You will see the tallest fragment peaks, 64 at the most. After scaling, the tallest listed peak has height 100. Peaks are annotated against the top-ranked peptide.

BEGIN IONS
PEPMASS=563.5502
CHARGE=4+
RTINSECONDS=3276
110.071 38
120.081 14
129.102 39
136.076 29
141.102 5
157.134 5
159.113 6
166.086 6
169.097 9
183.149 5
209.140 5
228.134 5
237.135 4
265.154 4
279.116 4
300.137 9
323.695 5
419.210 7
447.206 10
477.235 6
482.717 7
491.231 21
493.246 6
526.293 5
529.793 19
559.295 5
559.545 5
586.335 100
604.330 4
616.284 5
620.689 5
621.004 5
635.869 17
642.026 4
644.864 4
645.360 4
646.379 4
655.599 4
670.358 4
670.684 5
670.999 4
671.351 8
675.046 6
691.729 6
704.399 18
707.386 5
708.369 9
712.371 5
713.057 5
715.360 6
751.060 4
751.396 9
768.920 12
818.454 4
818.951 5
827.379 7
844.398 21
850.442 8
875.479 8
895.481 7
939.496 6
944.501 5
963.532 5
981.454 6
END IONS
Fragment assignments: 110.071 is imm(H), 237.135 is y4-NH3++, 300.137 is b5-NH3++, 323.695 is y5++, 482.717 is b8-NH3++, 491.231 is b8++, 559.295 is precursor-NH3++++, 559.545 is precursor-NH3++++ M+1, 586.335 is y10++, 616.284 is b5+, 635.869 is y11++, 646.379 is y5+, 670.358 is y17+++, 704.399 is y12++, 708.369 is y18+++, 715.360 is b6+, 751.060 is precursor+++, 751.396 is precursor+++ M+1, 768.920 is y13++, 818.454 is y14++, 818.951 is y14++ M+1, 827.379 is b7-NH3+, 844.398 is b7+, 875.479 is y15++, 939.496 is y16++, 944.501 is y8-NH3+, 981.454 is b8+
Possible peptides: {"KNMQNVEHVPLSLDRAMRL": "99%"}
Elemental formula: C95H163N31O28S2; Bond coverage: 10 of 18; Taxon: Homo sapiens; Order not fixed by the main ion series: P10-D14, R15-L19

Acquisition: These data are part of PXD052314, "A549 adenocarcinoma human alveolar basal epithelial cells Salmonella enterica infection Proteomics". Organisms in this study: Escherichia coli and Homo sapiens. Recorded for this sample: strain: A549; material: cells. Take into account that no protease digestion was applied to these peptides. Peptides were fragmented with HCD and the spectra were recorded on Orbitrap Exploris 480.